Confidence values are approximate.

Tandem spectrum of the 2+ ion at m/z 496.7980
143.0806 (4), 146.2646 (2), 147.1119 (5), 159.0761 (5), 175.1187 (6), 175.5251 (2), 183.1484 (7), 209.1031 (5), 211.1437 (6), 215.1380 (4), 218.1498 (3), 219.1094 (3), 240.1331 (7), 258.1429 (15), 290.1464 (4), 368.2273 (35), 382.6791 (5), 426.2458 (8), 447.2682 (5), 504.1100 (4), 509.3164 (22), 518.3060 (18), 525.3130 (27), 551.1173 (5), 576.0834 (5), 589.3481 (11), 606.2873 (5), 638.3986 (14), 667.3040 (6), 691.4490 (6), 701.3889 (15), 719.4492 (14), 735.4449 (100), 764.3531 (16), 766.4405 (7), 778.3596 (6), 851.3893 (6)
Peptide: ASVPLVHAAK, 99%
Calculated mass: 991.5815 Da
Precursor error: -0.0 ppm
Matched intensity: 66%
Observed mass: 991.581 Da
Residues whose order the peaks leave open: A1-S2, H7-A8
Peak annotations:
735.4449 y_7+
368.2273 y_7++
525.3130 y_5+
518.3060 int PLVHA
258.1429 b_3+
638.3986 y_6+
589.3481 int PLVHAA
426.2458 y_4+
240.1331 b_3-H2O+
183.1484 int PL-CO
211.1437 int PL
159.0761 b_2+
147.1119 y_1+
209.1031 int HA
447.2682 int PLVH
143.0806 int AA
218.1498 y_2+

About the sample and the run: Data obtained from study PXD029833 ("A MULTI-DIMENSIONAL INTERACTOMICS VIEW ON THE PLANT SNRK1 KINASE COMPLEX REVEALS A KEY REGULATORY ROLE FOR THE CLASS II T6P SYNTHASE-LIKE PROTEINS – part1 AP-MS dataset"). The material is from Arabidopsis thaliana. Proteolysis was carried out with trypsin.